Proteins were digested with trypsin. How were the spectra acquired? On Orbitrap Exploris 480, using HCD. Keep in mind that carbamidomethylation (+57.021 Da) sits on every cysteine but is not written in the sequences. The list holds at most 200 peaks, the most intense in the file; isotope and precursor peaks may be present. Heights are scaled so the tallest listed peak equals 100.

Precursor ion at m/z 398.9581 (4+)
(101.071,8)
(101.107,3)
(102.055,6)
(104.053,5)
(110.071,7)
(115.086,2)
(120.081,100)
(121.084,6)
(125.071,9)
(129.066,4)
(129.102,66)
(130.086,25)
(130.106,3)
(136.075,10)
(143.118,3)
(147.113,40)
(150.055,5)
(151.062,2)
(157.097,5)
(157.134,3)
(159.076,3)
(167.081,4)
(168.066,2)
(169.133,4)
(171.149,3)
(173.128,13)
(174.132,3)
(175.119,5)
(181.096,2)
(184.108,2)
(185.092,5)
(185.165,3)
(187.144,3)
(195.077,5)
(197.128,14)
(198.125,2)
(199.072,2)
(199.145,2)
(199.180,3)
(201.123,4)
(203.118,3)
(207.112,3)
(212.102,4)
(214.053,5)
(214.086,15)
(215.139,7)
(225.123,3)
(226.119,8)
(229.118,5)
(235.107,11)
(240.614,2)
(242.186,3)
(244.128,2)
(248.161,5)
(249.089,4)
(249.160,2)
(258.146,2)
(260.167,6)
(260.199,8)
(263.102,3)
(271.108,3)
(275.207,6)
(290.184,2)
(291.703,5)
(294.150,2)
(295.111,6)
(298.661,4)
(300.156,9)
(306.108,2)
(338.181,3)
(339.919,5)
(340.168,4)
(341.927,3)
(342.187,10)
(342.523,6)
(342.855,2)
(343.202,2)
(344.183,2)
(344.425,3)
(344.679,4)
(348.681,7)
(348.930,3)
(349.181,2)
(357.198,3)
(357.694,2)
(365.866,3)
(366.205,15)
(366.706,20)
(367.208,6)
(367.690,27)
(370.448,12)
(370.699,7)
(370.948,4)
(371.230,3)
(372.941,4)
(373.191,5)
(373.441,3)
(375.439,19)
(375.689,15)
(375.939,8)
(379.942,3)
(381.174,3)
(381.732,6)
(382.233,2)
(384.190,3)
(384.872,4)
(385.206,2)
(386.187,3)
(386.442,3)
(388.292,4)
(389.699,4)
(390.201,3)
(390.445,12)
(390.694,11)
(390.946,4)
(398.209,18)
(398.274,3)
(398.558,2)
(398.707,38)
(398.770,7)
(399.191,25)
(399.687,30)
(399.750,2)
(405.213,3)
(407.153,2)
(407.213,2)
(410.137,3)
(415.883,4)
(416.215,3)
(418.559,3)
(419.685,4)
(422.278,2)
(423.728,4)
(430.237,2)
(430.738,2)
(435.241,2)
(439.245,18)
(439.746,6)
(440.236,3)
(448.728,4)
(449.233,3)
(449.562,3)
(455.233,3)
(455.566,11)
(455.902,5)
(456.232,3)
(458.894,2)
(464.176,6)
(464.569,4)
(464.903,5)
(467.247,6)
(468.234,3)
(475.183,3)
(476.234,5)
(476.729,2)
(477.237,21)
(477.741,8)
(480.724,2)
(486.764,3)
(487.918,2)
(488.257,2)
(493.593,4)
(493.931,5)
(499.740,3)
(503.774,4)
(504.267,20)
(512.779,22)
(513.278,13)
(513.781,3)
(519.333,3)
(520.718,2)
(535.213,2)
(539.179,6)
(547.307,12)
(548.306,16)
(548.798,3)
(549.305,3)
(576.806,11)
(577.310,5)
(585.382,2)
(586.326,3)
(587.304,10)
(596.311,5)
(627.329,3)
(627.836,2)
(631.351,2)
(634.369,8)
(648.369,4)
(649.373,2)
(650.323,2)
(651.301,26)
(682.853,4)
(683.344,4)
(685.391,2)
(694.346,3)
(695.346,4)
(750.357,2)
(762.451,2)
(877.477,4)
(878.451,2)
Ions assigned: 147.113 y1, 275.207 y2, 388.292 y3, 519.333 y4, 260.167 y4++, 634.369 y5, 762.451 y6, 381.732 y6++, 877.477 y7, 439.245 y7++, 512.779 y8++, 342.187 y8+++, 548.306 y9++, 365.866 y9+++, 576.806 y10++, 384.872 y10+++, 627.329 y11++, 418.559 y11+++, 493.593 y13+++, 370.448 y13++++, 212.102 b2, 340.168 b3, 129.102 y1-H2O, 130.086 y1-NH3, 430.237 y7-H2O++, 503.774 y8-H2O++, 504.267 y8-NH3++, 682.853 y12-NH3++, 195.077 b2-NH3, 651.301 b12-NH3++, 184.108 a2, 384.190 PQTG internal, 101.071 immonium Q, 101.107 immonium K, 104.053 immonium M, 120.081 immonium F, 121.084 immonium F 13C, 130.106 y1-H2O 13C, 342.523 y8+++ 13C, 342.855 y8+++ 13C2, 370.699 y13++++ 13C, 370.948 y13++++ 13C2, 382.233 y6++ 13C, 385.206 y10+++ 13C, 430.738 y7-H2O++ 13C, 439.746 y7++ 13C, 493.931 y13+++ 13C, 513.278 y8++ 13C, 513.781 y8++ 13C2, 577.310 y10++ 13C, 627.836 y11++ 13C
Best candidate: NPQTGAFDKDMLKK
Probability correct: 0.99
Other candidates: n/a
Modifications: none
Molecular formula: C69H113N19O22S
Monoisotopic mass: 1591.8028 Da
Bond coverage: 13 of 13
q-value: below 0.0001
Neutral mass: 1591.803 Da